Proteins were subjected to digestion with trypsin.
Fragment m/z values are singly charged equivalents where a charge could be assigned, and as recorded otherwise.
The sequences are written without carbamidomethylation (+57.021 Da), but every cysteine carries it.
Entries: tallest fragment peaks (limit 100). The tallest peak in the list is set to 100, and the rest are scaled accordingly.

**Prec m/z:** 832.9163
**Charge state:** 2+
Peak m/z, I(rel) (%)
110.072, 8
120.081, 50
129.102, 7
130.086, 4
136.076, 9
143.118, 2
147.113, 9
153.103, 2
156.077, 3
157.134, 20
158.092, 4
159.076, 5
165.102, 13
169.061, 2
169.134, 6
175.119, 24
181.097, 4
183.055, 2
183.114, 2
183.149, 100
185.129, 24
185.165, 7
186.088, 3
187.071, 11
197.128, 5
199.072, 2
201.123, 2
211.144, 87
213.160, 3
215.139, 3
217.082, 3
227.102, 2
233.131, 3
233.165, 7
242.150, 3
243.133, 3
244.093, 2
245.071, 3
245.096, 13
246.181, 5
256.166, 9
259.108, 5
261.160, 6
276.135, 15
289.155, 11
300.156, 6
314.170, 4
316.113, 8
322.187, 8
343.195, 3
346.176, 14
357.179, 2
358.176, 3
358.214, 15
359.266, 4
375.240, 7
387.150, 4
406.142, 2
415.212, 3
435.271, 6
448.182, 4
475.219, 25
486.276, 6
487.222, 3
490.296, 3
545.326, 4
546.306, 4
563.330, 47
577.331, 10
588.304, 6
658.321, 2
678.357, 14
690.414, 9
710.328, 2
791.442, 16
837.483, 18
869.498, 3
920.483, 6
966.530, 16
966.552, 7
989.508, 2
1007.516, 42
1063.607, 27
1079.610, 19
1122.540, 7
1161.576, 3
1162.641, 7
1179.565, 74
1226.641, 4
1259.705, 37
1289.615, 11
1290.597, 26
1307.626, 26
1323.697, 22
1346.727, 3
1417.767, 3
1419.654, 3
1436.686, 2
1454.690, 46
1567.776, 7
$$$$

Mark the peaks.
175.119  y1 +R
322.187  y2 +F
435.271  y3 +L
563.330  y4 +Q
678.357  y5 +D
791.442  y6 +I
920.483  y7 +E
1007.516  y8 +S
1122.540  y9 +D
1179.565  y10 +G
1307.626  y11 +Q
1454.690  y12 +F
1567.776  y13 +L
211.144  b2 +PL
358.214  b3 +F
486.276  b4 +Q
658.321  b6 +GD
158.092  y1-NH3
546.306  y4-NH3
989.508  y8-H2O
1289.615  y11-H2O
1290.597  y11-NH3
1436.686  y12-H2O
183.149  a2
186.088  internal QG
199.072  internal SE-H2O
215.139  internal EI-CO
217.082  internal SE
233.165  internal LF-CO
242.150  internal QL
243.133  internal EI
244.093  internal DQ
261.160  internal LF
276.135  internal FQ
357.179  internal IDQ
448.182  internal FQGD
120.081  imm. F

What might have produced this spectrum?
- PLFQGDSEIDQLFR	very high

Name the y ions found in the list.
y1, y2, y3, y4, y5, y6, y7, y8, y9, y10, y11, y12 and y13.

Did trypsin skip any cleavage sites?
No site was missed.

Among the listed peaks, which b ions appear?
b2, b3, b4 and b6.

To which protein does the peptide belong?
Cyclin-dependent kinase 1 (LOC118275207, A0A9R0DD62, Spodoptera frugiperda), residues 202 to 215 (other genes whose proteins hold it: 3).